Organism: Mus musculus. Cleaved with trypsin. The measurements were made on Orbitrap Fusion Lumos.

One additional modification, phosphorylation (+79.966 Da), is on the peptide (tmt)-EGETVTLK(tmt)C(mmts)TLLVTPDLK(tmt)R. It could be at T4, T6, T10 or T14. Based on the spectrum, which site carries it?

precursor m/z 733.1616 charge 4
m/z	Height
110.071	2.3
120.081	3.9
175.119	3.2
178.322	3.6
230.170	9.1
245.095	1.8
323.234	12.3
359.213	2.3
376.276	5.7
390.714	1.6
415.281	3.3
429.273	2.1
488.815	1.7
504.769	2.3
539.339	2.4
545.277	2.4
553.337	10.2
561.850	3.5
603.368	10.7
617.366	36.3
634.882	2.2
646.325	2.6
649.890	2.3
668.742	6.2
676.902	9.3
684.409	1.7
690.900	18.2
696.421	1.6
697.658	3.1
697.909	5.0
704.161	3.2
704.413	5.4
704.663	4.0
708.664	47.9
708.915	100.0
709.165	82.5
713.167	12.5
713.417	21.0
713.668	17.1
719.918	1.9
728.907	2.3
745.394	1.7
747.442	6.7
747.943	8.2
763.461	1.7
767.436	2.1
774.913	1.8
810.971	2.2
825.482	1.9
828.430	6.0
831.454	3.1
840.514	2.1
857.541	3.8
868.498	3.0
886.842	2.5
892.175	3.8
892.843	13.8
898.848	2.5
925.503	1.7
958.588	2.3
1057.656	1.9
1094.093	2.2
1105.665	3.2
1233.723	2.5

The site is T6, and the peptide is written (tmt)-EGETVT(ph)LK(tmt)C(mmts)TLLVTPDLK(tmt)R. On the basis of b4 at 646.325 and b5 at 745.394, the site that fits is T6, not T4. y13³⁺ at 668.742 and y11²⁺ at 767.436 can be matched with the modification on T6, but not with it on T10. T6 accounts for y13³⁺ at 668.742, y11²⁺ at 767.436 and y6 at 958.588, which T14 cannot do.

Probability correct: 98%
Fragment ions:
* 708.915 = precursor-H3PO4⁴⁺ iso1
* 709.165 = precursor-H3PO4⁴⁺ iso2
* 708.664 = precursor-H3PO4⁴⁺
* 323.234 = y3²⁺
* 230.170 = cleaved tag
* 668.742 = y13³⁺
* 828.430 = b6-H3PO4
* 857.541 = y5
* 175.119 = y1
* 831.454 = b11-H3PO4²⁺
* 646.325 = b4
* 545.277 = b3
* 728.907 = precursor-NH3⁴⁺
* 958.588 = y6
* 359.213 = b1
* 649.890 = b8-H3PO4²⁺
* 1094.093 = b16-H3PO4²⁺
* 840.514 = y5-NH3
* 429.273 = y5²⁺
* 767.436 = y11²⁺
* 1057.656 = y7
* 774.913 = b10-H3PO4²⁺
* 745.394 = b5